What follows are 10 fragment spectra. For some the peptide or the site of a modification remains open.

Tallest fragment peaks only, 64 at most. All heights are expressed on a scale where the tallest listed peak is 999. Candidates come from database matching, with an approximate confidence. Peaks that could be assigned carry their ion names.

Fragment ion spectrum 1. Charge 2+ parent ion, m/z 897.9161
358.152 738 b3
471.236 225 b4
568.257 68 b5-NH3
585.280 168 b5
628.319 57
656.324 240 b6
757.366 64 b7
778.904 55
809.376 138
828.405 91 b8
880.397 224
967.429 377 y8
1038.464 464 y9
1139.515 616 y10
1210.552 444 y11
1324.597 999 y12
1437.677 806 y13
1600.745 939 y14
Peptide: GHYLNATAGTC[+57.0215]EEMIK (0.45); GHYLNATAGTC[+57.0215]EEMLK (0.45)
The sequence fits with Ile and with Leu.

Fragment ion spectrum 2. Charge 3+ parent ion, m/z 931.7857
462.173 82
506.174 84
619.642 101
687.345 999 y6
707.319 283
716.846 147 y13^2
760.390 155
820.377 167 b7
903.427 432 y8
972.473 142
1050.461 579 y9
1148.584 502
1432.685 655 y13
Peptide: EEGYEVILINSNPATIM[+15.9949]TDPETANR (0.60)

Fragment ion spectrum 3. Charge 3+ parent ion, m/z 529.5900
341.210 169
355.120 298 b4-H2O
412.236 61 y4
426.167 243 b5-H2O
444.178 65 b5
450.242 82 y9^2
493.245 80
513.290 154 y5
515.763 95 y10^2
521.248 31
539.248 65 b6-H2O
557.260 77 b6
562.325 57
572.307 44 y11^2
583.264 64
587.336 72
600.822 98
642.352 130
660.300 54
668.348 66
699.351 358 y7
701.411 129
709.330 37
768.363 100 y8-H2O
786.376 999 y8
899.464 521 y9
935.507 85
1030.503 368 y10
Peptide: EGADAIMLSGETAHGK (0.90)
Precursor mass error: +4.8 ppm
Explained intensity: 77%
Source protein: Plastidial pyruvate kinase 3, chloroplastic (PKP3, Q93Z53)
Organism: Arabidopsis thaliana
Order not shown by the fragments: E1-A5, G10-E11, A13-K16

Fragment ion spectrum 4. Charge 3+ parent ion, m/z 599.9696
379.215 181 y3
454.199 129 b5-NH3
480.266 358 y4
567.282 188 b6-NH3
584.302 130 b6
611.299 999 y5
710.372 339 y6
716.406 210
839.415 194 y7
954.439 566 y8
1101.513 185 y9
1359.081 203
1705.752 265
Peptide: DNGALLIFDEVMTGFR (0.90)
Precursor mass error: +5.7 ppm
Explained intensity: 83%
Order not shown by the fragments: D1-L6, G14-R16

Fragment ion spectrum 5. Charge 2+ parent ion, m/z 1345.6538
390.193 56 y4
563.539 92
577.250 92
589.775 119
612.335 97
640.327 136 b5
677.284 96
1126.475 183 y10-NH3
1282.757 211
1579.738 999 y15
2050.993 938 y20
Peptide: WPLGWPLGGFPGPQGPYYC[+57.0215]AVGADK (0.60)

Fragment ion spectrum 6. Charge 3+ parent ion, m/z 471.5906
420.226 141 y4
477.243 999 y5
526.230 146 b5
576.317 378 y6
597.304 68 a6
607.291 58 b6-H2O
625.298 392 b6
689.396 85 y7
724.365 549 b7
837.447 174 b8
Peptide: SSVHDVVLVGGSTR (0.90)
Precursor mass error: +5.7 ppm
Explained intensity: 100%
Order not shown by the fragments: S1-D5, G11-R14

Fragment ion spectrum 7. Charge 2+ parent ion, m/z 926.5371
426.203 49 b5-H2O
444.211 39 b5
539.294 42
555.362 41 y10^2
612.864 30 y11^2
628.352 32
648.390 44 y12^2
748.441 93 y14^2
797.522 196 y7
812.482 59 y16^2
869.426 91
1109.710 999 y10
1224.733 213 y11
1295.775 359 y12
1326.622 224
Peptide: DIGASLADPSKPLLLSVR (0.90)
Precursor mass error: +7.1 ppm
Explained intensity: 84%
Order not shown by the fragments: D1-I2, G3-A4, P9-K11, P12-R18

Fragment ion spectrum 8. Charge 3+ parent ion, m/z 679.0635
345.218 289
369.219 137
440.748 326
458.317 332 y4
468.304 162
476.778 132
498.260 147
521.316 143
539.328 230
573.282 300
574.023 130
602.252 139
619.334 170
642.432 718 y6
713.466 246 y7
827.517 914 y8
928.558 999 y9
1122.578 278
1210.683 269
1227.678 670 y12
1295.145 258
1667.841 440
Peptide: GVPVATVAINNATNAALLAVR (0.90)
Precursor mass error: +5.0 ppm
Explained intensity: 52%
Order not shown by the fragments: G1-I9, N10-A12, A16-L17, L18-R21

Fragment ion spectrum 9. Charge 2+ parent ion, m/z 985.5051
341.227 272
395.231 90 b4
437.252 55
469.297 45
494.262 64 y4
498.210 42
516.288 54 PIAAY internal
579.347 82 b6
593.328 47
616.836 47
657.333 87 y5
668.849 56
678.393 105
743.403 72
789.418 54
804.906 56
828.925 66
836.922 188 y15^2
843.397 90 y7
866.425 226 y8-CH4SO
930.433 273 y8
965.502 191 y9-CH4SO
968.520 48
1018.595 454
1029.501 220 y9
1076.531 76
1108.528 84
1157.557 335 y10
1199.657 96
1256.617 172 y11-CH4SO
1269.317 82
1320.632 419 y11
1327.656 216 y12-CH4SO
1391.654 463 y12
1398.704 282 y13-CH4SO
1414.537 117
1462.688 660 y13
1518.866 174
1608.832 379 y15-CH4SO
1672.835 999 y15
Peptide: SPLPIAAYQVSGEYSM[+15.9949]IK (0.99)
Precursor mass error: +4.6 ppm
Explained intensity: 73%
Order not shown by the fragments: S1-L3, G12-E13, S15-K18

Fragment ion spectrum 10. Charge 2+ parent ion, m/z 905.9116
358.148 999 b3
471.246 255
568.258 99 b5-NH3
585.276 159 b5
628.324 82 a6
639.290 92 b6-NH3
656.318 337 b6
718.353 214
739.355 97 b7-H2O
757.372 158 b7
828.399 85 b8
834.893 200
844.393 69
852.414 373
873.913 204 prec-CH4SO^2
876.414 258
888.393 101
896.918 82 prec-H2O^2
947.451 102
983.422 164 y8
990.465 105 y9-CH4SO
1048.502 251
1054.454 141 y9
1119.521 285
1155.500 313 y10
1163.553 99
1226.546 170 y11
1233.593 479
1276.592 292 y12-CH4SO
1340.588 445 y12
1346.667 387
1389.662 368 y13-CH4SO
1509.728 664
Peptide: GHYLNATAGTC[+57.0215]EEM[+15.9949]IK (0.45); GHYLNATAGTC[+57.0215]EEM[+15.9949]LK (0.45)
The sequence fits with Ile and with Leu.

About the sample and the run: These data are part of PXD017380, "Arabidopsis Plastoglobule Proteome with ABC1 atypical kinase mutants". Sample origin: Arabidopsis thaliana. The protease used was trypsin. The instrument used was Q Exactive.